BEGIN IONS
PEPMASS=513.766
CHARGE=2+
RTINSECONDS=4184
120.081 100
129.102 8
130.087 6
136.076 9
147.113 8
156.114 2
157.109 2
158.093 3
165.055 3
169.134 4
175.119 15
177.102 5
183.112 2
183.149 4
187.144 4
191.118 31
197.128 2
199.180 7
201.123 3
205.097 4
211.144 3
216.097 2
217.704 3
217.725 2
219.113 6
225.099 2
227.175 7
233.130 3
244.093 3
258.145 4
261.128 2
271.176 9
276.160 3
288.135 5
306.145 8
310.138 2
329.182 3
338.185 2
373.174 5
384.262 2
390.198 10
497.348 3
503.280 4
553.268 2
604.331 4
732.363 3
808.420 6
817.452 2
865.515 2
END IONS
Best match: AFGFTLNEK
Confidence: near certain, 99%
Modifications: none
Molecular formula: C48H71N11O14
Monoisotopic mass: 1025.5182 Da
Intensity explained: 67%
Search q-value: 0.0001
Protein match: Cytochrome bo(3) ubiquinol oxidase subunit 1 (cyoB, B4EU45)
Taxon: Proteus mirabilis
Order not shown by the fragments: A1-F2, G3-F4
Peak labels: imm(F) (120.081), y_1-H2O (129.102), y_1-NH3 (130.087), y_1 (147.113), int FG-CO (177.102), a_2 (191.118), int FG (205.097), int NE-CO (216.097), b_2 (219.113), int NE (244.093), y_2-H2O (258.145), y_2 (276.160), int GFT-H2O (288.135), int GFT (306.145), int TLN (329.182), y_3-NH3 (373.174), y_3 (390.198), y_4 (503.280), y_5 (604.331), y_7 (808.420)

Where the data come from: Organisms in this study: Candida albicans and Proteus mirabilis HI4320. The sample: strain: HI4320; medium: KBM cell culture medium; treatment: none (unconditioned medium); time: 5 h. Digestion of the proteins employed trypsin. The instrument in this experiment was Q Exactive HF.